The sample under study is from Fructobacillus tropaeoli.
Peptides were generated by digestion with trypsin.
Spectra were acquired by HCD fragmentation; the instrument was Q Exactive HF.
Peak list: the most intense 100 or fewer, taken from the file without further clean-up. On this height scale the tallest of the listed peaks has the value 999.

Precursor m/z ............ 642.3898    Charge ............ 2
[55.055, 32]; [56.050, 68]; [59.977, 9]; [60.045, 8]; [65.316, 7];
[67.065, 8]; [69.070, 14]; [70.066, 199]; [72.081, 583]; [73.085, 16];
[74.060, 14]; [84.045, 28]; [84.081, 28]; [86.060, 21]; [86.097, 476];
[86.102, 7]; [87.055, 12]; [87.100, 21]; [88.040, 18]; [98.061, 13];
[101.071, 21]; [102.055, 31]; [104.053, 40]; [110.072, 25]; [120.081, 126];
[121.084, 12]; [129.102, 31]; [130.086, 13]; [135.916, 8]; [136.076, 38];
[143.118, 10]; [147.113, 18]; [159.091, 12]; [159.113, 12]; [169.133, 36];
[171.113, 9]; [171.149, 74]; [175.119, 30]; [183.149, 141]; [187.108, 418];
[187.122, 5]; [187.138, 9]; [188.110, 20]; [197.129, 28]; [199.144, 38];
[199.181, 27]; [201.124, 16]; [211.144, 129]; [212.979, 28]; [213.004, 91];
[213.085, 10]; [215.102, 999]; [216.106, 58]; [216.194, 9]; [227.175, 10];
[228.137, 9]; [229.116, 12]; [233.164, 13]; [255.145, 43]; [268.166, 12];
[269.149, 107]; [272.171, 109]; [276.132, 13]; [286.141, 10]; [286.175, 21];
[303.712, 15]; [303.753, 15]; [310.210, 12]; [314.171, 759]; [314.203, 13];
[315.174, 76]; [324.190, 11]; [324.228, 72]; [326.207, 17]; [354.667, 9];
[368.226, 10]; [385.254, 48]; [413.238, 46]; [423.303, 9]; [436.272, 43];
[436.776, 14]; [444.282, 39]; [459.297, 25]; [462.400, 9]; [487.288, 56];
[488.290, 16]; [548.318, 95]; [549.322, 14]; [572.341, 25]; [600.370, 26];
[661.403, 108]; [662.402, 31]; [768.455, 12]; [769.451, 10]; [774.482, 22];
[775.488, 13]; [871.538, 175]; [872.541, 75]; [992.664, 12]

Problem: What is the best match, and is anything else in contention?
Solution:
1. DVVVPLLYIPR, very high

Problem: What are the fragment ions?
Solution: y1 = 175.119, y2 = 272.171, y3 = 385.254, y4 = 548.318, y5 = 661.403, y6 = 774.482, y7 = 871.538, y7^2+ = 436.272, b2 = 215.102, b3 = 314.171, b4 = 413.238, y2-NH3 = 255.145, y3-NH3 = 368.226, a1 = 88.040, a2 = 187.108, a3 = 286.175, VP-CO internal = 169.133, VV-CO internal = 171.149, PL-CO internal = 183.149, VP internal = 197.129, VV internal = 199.144, LL-CO internal = 199.181, PL internal = 211.144, LL internal = 227.175, VPL internal = 310.210, PLL internal = 324.228, PLLY internal = 487.288, PLLYI internal = 600.370, immonium P = 70.066, immonium V = 72.081, immonium L/I = 86.097, immonium Y = 136.076, immonium V M+1 = 73.085, immonium L/I M+1 = 87.100, a2 M+1 = 188.110, b2 M+1 = 216.106, b3 M+1 = 315.174, y7^2+ M+1 = 436.776, PLLY internal M+1 = 488.290, y4 M+1 = 549.322, y5 M+1 = 662.402, y6 M+1 = 775.488, y7 M+1 = 872.541

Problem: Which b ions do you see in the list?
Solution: b2, b3 and b4.

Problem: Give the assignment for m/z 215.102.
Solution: The ion at m/z 215.102 is b2, corresponding to the first 2 residues (DV), charge 1+.